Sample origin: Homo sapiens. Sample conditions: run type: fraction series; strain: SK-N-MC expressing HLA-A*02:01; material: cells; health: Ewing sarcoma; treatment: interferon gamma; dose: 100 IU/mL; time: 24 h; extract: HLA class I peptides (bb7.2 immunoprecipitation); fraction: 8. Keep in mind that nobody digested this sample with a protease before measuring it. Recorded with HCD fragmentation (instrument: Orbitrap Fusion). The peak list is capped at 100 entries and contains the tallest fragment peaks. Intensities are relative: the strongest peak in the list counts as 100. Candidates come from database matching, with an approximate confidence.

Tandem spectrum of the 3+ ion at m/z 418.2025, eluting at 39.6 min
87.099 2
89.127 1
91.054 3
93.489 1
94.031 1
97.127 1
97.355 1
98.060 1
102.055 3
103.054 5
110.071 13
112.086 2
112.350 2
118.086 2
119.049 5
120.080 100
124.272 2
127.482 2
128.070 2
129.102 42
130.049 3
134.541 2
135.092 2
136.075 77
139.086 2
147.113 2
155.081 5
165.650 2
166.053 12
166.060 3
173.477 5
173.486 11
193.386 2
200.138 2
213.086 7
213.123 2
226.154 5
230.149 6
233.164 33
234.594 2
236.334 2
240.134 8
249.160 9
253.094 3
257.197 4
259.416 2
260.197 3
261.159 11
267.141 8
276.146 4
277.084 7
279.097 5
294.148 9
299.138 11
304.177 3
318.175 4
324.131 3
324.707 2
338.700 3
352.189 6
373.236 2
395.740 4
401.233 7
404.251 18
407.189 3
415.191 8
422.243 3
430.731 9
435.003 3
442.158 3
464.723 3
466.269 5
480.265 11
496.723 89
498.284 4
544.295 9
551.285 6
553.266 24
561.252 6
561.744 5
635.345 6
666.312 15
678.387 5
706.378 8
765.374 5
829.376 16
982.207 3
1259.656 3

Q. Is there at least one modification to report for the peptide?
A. Yes, modified as follows: oxidation on M9.

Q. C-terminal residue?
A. Residue: methionine (M).

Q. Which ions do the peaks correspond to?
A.
y1 +M(+15.99)	166.053
y2 +K	294.148
y3 +K	422.243
y4 +E	551.285
y4²⁺	276.146
y5 +D	666.312
y6 +Y	829.376
y6²⁺	415.191
y7²⁺ +Y	496.723
y8²⁺ +L	553.266
b2 +FL	261.159
y2-CH4SO	230.149
y4-H2O²⁺	267.141
y6-CH4SO	765.374
y7-CH4SO²⁺	464.723
a2	233.164
int. KK	257.197
int. YD	279.097
int. YYD	442.158
Imm-E	102.055
Imm-F	120.080
Imm-Y	136.075

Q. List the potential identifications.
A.
  FLYYDEKKM(+15.99)	almost certain

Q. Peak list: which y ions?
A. y1, y2, y3, y4, y5, y6, y7 and y8.

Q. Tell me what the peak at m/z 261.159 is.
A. m/z 261.159 represents b2, namely the first 2 residues (FL), charge 1+.

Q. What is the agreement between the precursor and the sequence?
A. The calculated m/z comes out at 418.2021, for an error of +0.9 ppm.

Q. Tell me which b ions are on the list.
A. b2.